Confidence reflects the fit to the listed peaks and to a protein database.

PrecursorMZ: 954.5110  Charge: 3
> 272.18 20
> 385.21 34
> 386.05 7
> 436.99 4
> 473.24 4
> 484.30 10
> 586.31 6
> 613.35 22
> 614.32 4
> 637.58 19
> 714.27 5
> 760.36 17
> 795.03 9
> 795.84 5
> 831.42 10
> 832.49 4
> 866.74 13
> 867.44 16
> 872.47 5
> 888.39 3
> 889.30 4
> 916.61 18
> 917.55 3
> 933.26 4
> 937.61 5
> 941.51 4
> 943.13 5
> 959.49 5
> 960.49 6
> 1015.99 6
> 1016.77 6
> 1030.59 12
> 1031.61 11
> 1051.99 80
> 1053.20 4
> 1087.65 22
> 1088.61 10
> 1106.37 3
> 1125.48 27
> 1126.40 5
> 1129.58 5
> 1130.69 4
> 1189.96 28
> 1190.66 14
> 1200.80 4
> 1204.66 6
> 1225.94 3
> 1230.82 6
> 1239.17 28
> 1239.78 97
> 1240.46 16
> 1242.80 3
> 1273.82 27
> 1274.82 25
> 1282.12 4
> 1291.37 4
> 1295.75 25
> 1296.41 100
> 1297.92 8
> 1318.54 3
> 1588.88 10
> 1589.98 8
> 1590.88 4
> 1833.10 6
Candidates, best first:
1. [+229.1629]-AATIQGTSQWPYQAVAQAFEVIPR | very strong
Modified residues: a TMT 6/10/11-plex tag on the N-terminus | Calculated monoisotopic mass: 2860.5075 Da | Matched intensity: 59% | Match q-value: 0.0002 | Organism: Paratrimastix pyriformis | Measured neutral mass: 2860.511 Da | Order not shown by the fragments: A1-T3, Q5-T7, S8-Q9, P11-Q13, A16-Q17, P23-R24
Ion assignments:
272.18  y2
385.21  y3
386.05  y3 M+1
473.24  b3
484.30  y4
586.31  b4
613.35  y5
614.32  y5 M+1
637.58  b10(2+)
760.36  y6
795.03  y14(2+)
831.42  y7
832.49  y7 M+1
867.44  b14(2+)
872.47  b7
916.61  b15(2+)
1015.99  b17(2+)
1030.59  y9
1051.99  b18(2+)
1087.65  b9
1088.61  b9 M+1
1125.48  b19(2+)
1129.58  y10
1130.69  y10 M+1
1189.96  b20(2+)
1200.80  y11
1239.17  b21(2+)
1273.82  b10
1274.82  b10 M+1
1295.75  b22(2+)
1588.88  y14
1589.98  y14 M+1

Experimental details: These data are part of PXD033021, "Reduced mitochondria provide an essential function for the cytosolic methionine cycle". The sample material stems from Paratrimastix pyriformis. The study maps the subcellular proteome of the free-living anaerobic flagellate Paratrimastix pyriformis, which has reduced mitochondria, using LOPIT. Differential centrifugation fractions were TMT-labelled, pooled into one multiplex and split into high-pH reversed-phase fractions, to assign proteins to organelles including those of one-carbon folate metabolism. Recorded for this sample: material: cells; tmt channels: differential centrifugation subcellular fractions (LOPIT). The digestion used trypsin. Acquisition: CID on Orbitrap Fusion. The fragment scans are low resolution (about ±0.5 m/z).